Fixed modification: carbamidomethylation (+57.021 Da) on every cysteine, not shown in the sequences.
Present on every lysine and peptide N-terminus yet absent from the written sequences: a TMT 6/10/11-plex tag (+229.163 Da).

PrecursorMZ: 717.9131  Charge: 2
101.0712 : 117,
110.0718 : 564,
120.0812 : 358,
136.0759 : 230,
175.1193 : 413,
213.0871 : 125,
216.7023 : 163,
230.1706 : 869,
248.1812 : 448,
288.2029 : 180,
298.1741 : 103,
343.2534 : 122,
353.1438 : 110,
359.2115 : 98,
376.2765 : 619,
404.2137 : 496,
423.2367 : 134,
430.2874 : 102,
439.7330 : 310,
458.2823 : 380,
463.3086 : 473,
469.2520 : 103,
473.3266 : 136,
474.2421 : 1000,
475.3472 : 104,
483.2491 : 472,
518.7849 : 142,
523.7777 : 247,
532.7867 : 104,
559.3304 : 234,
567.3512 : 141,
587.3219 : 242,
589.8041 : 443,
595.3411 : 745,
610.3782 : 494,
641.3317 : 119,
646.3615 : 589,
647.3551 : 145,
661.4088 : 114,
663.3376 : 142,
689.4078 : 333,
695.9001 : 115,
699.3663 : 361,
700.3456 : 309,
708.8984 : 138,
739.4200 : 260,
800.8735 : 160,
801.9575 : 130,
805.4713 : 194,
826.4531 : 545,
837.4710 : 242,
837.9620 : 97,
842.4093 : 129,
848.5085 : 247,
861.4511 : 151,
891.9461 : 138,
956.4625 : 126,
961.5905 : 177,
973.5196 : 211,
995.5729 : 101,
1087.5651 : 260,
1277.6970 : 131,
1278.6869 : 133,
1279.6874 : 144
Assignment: EDLPPLTPPAR, 98%
Modified residues: only the fixed ones
Precursor error: +2.5 ppm
Backbone bonds with an ion: 5 of 10
Measured neutral mass: 1433.812 Da
Fragment assignments:
175.1193 → y1
230.1706 → whole tag
359.2115 → b1
423.2367 → y4-NH3
474.2421 → b2
559.3304 → a3
587.3219 → b3
708.8984 → parent-H2O(2+)
848.5085 → y8
961.5905 → y9
995.5729 → b7

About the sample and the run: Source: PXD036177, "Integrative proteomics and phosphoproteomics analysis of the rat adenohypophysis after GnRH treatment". This sample is of Rattus norvegicus origin. Recorded for this sample: material: adenohypophysis; multiplexed conditions: negative control and GnRH (gonadorelin) treated. Enzyme: trypsin. The measurements used Q Exactive HF as the mass spectrometer and HCD for fragmentation.